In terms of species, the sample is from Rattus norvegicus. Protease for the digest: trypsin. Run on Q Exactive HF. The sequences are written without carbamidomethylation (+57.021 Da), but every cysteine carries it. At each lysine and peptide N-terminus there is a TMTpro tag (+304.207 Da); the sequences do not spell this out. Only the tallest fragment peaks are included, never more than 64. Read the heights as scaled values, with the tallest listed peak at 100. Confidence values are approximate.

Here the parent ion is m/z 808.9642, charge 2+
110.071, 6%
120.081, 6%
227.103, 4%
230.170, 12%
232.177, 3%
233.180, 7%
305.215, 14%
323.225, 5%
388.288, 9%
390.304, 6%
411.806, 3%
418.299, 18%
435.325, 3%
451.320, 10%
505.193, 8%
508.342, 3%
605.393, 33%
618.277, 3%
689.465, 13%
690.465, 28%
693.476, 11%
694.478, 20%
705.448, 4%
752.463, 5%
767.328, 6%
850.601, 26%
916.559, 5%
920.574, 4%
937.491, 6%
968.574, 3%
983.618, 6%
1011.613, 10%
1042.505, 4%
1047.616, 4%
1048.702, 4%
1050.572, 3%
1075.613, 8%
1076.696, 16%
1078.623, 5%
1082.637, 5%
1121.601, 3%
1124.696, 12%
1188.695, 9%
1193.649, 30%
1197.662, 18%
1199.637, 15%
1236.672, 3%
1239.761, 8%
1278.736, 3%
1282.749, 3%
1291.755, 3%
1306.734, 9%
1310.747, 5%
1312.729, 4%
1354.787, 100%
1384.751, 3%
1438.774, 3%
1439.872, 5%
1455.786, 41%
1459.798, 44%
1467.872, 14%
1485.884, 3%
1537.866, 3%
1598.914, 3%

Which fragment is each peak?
{"305.215": "tag ion", "390.304": "a1", "418.299": "b1", "505.193": "internal PEYD", "618.277": "internal PEYDI", "767.328": "y6", "850.601": "b2", "1048.702": "a4", "1076.696": "b4", "1199.637": "y7", "1239.761": "b5", "1354.787": "b6", "1439.872": "a7", "1467.872": "b7"}

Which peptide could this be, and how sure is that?
LKPEYDIM
Est. probability: 98%